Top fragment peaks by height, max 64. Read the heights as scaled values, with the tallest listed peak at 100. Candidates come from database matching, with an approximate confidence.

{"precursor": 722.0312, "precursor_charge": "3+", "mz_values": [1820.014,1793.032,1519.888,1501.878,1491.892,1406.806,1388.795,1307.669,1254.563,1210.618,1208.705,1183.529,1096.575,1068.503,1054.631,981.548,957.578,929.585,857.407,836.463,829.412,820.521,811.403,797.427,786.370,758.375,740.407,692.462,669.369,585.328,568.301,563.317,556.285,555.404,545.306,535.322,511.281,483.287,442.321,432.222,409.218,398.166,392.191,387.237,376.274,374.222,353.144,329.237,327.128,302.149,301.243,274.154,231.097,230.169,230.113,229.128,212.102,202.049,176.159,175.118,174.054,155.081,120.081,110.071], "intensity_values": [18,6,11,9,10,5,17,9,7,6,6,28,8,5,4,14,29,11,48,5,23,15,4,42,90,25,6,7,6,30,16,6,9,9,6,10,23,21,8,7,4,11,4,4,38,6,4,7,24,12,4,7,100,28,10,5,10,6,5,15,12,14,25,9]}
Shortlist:
#1 (tmt)-GSHGW(diox)APNDALGAIFYAR (0.90)
Modifications: a TMT 6/10/11-plex tag on the N-terminus and dioxidation on W5
Molecular formula: C95[13C]4H143N26[15N]O28
Mass error: +0.8 ppm
Backbone bonds with an ion: 15 of 17
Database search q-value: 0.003
From protein: Uncharacterized protein (NEMVEDRAFT_v1g106609, A7S6K7)
Organism: Nematostella vectensis
Order not shown by the fragments: G1-S2, Y16-A17
Ions assigned: b5 (786.370), b6 (857.407), y7 (797.427), b9 (1183.529), cleaved tag (230.169), imm. F (120.081), a5 (758.375), int(PND) (327.128), b3 (511.281), a6 (829.412), a3 (483.287), b4 (568.301), y1 (175.118), y9 (981.548), int(APND) (398.166), int(PN) (212.102), y4 (556.285), imm. H (110.071), y12 (1307.669), y10 (1096.575), b10 (1254.563), y6 (740.407), y5 (669.369), y11 (1210.618), b2 (374.222), b8 (1068.503), y2-NH3 (229.128), y3 (409.218), y3-NH3 (392.191)

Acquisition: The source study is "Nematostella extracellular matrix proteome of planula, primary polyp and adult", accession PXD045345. organism=Nematostella vectensis. Recorded for this sample: material: decellularized mesoglea (extracellular matrix). Digestion enzyme: trypsin. Mass spectrometer: Q Exactive.